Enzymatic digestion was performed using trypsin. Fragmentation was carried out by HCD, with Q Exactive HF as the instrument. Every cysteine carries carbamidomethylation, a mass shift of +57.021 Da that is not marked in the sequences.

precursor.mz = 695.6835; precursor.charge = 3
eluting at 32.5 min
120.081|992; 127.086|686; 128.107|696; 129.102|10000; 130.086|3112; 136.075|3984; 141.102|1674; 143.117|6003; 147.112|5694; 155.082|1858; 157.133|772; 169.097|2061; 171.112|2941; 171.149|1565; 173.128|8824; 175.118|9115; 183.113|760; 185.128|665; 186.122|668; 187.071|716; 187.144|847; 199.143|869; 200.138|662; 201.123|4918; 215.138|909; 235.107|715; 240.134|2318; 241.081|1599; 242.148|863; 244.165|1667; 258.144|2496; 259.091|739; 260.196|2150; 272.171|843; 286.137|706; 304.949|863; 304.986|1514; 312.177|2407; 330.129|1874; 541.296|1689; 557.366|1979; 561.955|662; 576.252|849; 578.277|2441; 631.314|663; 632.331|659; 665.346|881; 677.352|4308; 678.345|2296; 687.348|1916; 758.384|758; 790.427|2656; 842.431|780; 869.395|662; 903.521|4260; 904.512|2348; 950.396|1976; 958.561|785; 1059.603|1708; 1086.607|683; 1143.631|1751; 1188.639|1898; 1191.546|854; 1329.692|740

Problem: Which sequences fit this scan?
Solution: GLSSGPAGEGEGGAGSEKPTVLK
ID confidence: 0.99
Runners-up: none found

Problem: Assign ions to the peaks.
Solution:
129.102 → y1-H2O
143.117 → a2
147.112 → y1
130.086 → y1-NH3
171.112 → b2
258.144 → b3
240.134 → b3-H2O
260.196 → y2
557.366 → y5
1143.631 → y12
665.346 → y14(2+)
958.561 → y9
842.431 → y18(2+)
758.384 → y16(2+)
1329.692 → y14
1086.607 → y11